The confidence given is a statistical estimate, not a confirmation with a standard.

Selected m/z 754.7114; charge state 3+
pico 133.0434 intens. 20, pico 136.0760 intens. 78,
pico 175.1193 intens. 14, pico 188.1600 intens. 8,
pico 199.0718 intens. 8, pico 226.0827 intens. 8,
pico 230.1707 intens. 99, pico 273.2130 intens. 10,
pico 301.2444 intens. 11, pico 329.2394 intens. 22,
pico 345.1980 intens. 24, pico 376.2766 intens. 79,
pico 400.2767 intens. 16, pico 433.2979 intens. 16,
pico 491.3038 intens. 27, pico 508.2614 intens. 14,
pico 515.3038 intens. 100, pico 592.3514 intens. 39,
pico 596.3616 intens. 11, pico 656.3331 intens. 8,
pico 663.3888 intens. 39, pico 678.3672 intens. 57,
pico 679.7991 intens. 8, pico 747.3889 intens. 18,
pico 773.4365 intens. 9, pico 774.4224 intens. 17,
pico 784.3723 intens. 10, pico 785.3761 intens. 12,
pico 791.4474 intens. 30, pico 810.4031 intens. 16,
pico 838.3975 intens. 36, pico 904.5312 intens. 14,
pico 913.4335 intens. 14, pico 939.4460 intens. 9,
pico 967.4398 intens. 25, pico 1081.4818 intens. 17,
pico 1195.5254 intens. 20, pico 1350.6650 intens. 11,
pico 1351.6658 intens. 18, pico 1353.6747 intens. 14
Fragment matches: y1 376.2766 | y2 491.3038 | y3 592.3514 | y4 663.3888 | y5 791.4474 | y6 904.5312 | b1 329.2394 | b2 400.2767 | b3 515.3038 | b4 678.3672 | b5 838.3975 | b6 967.4398 | b7 1081.4818 | b8 1195.5254 | y5-18 773.4365 | y5-17 774.4224 | y11-17(2+) 784.3723 | a1 301.2444 | a5 810.4031 | a6 939.4460 | immonium C(cam) 133.0434 | immonium Y 136.0760 | intact tag 230.1707
Proposed peptides:
  [TMT6plex]-VADYC[Carbamidomethyl]ENNYIQATDK[TMT6plex]	confident, 99%
Elemental formula: C92[13C]8H154N22[15N]2O33S
Calculated mass: 2261.1040 Da
Error: +3.7 ppm
Matched intensity: 78%
Protein's organism: Mus musculus
Measured neutral mass: 2261.112 Da
Order taken from the database: none

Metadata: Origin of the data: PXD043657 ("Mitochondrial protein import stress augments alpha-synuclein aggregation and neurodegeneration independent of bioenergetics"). Derived from Mus musculus. Recorded for this sample: material: spinal cord, Triton X-100 insoluble fraction; extract: 0.5% Triton X-100 insoluble fraction. Digestion of the proteins employed trypsin. Data acquired on Orbitrap Fusion Lumos.